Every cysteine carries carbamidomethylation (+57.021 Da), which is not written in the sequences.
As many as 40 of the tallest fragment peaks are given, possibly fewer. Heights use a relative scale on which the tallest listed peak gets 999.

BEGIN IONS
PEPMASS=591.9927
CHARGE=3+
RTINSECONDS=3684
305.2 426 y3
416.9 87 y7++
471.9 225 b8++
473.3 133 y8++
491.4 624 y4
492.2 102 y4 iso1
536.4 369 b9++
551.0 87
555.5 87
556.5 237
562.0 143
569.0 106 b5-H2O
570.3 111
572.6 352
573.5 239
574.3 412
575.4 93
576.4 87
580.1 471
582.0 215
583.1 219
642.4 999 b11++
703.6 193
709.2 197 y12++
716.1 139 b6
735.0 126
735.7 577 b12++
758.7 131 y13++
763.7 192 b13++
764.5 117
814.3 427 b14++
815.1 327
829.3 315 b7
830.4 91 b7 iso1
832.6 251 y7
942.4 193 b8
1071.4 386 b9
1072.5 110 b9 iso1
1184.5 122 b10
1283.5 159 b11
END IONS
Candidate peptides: {"[Acetyl]-SEVTKELLELVWGTK": "near certain"}
PTMs: acetylation on the N-terminus | Formula: C81H132N18O26 | Mass error: +0.1 ppm | Share of listed intensity explained: 64% | Cleavages seen: 11 of 14 | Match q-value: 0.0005 | Species: Mus musculus | Measured neutral mass: 1772.956 Da | Residues whose order the peaks leave open: S1-E2, T4-E6

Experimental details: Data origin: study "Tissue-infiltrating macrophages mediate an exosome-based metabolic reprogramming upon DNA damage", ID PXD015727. The analysed material came from Mus musculus. Experimental condition: run type: fraction series; material: bone marrow-derived macrophage conditioned medium; medium: serum-free medium; time: 24 hours culture; extract: SDS-PAGE gel slices, in-gel trypsin digest. The proteins had been digested by trypsin. Mass spectrometer used: LTQ Orbitrap. Expect fragment mass errors of up to 0.5 m/z.